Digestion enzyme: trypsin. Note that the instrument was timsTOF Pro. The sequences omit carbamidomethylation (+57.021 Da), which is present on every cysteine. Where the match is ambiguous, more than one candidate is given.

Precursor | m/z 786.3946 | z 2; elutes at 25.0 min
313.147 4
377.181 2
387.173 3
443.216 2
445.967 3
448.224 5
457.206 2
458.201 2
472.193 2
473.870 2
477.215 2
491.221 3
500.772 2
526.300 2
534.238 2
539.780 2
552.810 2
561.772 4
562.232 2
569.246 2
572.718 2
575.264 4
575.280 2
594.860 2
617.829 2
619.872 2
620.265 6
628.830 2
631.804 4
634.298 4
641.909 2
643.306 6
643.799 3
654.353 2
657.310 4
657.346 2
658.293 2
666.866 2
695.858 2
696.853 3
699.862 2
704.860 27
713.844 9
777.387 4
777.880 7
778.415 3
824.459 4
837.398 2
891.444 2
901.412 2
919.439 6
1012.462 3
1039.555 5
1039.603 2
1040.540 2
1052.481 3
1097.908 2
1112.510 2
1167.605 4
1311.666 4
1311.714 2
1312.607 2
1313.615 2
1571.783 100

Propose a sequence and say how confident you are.
#1 YPGSAGSQAVQEHIK	0.99

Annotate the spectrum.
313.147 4 internal PGSA
377.181 2 unknown
387.173 3 b(4)-H2O+
443.216 2 unknown
445.967 3 unknown
448.224 5 unknown
457.206 2 unknown
458.201 2 b(5)-H2O+
472.193 2 unknown
473.870 2 unknown
477.215 2 unknown
491.221 3 unknown
500.772 2 unknown
526.300 2 y(4)+
534.238 2 unknown
539.780 2 y(10)-H2O++
552.810 2 unknown
561.772 4 unknown
562.232 2 unknown
569.246 2 unknown
572.718 2 unknown
575.264 4 unknown
575.280 2 unknown
594.860 2 unknown
617.829 2 unknown
619.872 2 unknown
620.265 6 b(7)+
628.830 2 unknown
631.804 4 unknown
634.298 4 unknown
641.909 2 unknown
643.306 6 unknown
643.799 3 unknown
654.353 2 y(5)+
657.310 4 unknown
657.346 2 unknown
658.293 2 unknown
666.866 2 unknown
695.858 2 y(14)-H2O++
696.853 3 unknown
699.862 2 unknown
704.860 27 y(14)++
713.844 9 unknown
777.387 4 parent-H2O++
777.880 7 parent-NH3++
778.415 3 unknown
824.459 4 y(7)+
837.398 2 unknown
891.444 2 unknown
901.412 2 b(10)-NH3+
919.439 6 unknown
1012.462 3 unknown
1039.555 5 y(9)+
1039.603 2 unknown
1040.540 2 unknown
1052.481 3 unknown
1097.908 2 unknown
1112.510 2 unknown
1167.605 4 y(11)+
1311.666 4 y(13)+
1311.714 2 unknown
1312.607 2 b(13)+
1313.615 2 b(13)+ iso1
1571.783 100 parent+

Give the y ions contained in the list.
y4, y5, y7, y9, y11, y13 and y14.

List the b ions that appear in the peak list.
b7 and b13.

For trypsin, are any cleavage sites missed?
None present.

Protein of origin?
Glutaminyl-peptide cyclotransferase (LOC116042479, A0A8D0AEV0, Sander lucioperca), residues 82 to 96.